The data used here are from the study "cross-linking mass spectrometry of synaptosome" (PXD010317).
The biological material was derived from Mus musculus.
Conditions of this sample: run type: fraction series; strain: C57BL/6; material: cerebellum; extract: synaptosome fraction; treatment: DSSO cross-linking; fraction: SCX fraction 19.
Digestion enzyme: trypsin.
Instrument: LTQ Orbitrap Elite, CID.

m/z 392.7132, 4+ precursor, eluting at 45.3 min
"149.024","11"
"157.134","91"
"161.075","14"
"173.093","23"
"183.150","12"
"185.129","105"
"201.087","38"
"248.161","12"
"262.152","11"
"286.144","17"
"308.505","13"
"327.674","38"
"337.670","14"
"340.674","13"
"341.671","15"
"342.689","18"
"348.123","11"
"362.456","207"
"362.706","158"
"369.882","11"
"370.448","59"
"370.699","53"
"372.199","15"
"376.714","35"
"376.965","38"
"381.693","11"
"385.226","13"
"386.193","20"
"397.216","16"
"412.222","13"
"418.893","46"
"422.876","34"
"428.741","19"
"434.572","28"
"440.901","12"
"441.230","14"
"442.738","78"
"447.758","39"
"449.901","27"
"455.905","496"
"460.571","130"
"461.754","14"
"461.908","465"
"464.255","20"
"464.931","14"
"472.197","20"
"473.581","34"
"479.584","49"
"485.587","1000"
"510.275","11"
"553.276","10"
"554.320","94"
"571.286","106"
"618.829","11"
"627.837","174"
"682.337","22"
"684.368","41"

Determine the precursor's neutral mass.
1566.824 Da; that is (m/z − 1.00728) times 4.

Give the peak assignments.
248.16 y2 +TK
571.29 y5 +GEH
286.14 y5(2+)
684.37 y6 +L
342.69 y6(2+)
447.76 y8(2+) +PI
554.32 y10(2+) +GR
369.88 y10(3+)
627.84 y11(2+) +M(+15.99)
418.89 y11(3+)
461.91 y12(3+) +E
485.59 y13(3+) +A
185.13 b2 +IA
337.67 b6(2+)
386.19 b7(2+) +P
442.74 b8(2+) +I
440.90 b12(3+)
553.28 y5-18
618.83 y11-18(2+)
157.13 a2
376.71 precursor-64(4+)
173.09 int AE-28
201.09 int AE
348.12 int AEM(+15.99)
376.97 precursor-64(4+) M+1

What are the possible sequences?
IAEM(+15.99)GRPILGEHTK, 99%

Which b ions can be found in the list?
b2, b6, b7, b8 and b12.

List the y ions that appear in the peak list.
y2, y5, y6, y8, y10, y11, y12 and y13.

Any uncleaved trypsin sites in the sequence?
No missed cleavages.

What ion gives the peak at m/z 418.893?
m/z 418.893 is due to y11(3+), that is, the last 11 residues (MGRPILGEHTK), charge 3+.